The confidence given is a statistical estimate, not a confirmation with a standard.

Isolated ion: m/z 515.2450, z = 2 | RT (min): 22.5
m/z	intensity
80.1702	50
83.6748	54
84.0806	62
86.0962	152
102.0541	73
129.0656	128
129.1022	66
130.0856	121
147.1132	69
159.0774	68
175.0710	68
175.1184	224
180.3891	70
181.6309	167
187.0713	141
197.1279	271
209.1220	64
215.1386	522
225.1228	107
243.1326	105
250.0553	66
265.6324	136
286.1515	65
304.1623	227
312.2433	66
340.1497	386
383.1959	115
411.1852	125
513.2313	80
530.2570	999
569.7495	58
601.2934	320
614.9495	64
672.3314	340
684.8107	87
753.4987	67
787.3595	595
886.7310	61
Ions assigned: 175.1184: y1; 304.1623: y2; 530.2570: y4; 265.6324: y4 2+; 601.2934: y5; 672.3314: y6; 787.3595: y7; 243.1326: b2; 286.1515: y2-H2O; 513.2313: y4-NH3; 225.1228: b2-H2O; 340.1497: b3-H2O; 411.1852: b4-H2O; 102.0541: a1; 215.1386: a2; 159.0774: int. DA-CO; 187.0713: int. DA; 86.0962: Imm-L/I
Call: EIDAAPEER (0.99)
PTMs: none
Calculated mass: 1028.4775 Da
Precursor mass error: -1.9 ppm
Explained intensity: 72%
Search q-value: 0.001
Observed mass: 1028.475 Da
Peptide ends: one end was not made by the enzyme
Order not fixed by the main ion series: E1-I2, P6-E7

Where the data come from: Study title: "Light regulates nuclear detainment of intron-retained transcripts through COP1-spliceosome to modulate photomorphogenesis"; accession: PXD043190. Taxon: Arabidopsis thaliana. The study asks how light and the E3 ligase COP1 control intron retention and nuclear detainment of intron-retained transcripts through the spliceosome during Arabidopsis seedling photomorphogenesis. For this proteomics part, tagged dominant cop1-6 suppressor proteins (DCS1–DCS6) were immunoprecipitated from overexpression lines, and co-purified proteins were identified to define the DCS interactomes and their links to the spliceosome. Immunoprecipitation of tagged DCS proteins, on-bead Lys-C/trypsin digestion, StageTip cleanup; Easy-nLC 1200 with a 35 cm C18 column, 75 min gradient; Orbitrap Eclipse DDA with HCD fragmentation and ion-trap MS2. Sample conditions: genotype: DCS2 overexpression (YFP tag); treatment: immunoprecipitation bait DCS2 (YFP tag). The proteins were cleaved with trypsin. Fragmented using HCD.